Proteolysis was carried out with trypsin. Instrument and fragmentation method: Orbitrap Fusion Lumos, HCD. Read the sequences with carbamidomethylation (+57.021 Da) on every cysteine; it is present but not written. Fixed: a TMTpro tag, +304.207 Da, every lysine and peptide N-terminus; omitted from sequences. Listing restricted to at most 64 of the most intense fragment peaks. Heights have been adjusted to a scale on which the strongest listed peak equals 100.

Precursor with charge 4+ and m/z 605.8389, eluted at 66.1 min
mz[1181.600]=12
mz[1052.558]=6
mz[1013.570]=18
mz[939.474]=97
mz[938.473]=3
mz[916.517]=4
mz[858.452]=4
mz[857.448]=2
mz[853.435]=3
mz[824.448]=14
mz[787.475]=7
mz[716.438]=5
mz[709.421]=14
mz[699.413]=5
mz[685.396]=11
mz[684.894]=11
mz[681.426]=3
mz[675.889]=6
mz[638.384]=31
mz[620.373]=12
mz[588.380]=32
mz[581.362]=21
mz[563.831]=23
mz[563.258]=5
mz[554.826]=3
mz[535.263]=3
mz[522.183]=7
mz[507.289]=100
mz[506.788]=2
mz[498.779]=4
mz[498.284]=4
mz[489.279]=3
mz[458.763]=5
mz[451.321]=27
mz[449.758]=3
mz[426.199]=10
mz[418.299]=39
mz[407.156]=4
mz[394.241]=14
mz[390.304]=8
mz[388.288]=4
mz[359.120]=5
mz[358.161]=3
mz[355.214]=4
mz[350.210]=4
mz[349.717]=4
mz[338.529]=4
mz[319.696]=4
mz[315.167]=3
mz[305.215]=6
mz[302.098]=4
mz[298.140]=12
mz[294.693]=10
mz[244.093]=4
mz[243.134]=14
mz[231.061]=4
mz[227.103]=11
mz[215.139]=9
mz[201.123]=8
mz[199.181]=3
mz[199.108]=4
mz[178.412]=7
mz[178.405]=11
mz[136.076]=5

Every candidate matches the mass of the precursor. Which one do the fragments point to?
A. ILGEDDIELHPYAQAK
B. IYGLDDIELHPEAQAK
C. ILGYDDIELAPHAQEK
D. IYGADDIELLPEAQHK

D

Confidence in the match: 99%
Marked peaks:
136.076: immonium Y
199.108: internal PE-CO
215.139: internal IE-CO
227.103: internal PE
231.061: internal DD
243.134: internal IE
244.093: internal GAD
294.693: y2 2+
298.140: internal PEA
302.098: internal ADD
305.215: cleaved tag
338.529: y6 3+
350.210: y3-NH3 2+
358.161: internal DIE
359.120: internal GADD
390.304: a1
394.241: y4 2+
407.156: internal YGAD
418.299: b1
426.199: internal PEAQ
449.758: y5-H2O 2+
451.321: y1
458.763: y5 2+
498.284: y6-H2O 2+
498.779: y6-NH3 2+
507.289: y6 2+
554.826: y7-H2O 2+
563.258: internal PEAQH
563.831: y7 2+
581.362: b2
588.380: y2
620.373: y8 2+
638.384: b3
675.889: y9-H2O 2+
681.426: a4
684.894: y9 2+
685.396: y9 2+ M+1
699.413: y3-NH3
709.421: b4
716.438: y3
787.475: y4
824.448: b5
916.517: y5
939.474: b6
1013.570: y6
1052.558: b7
1181.600: b8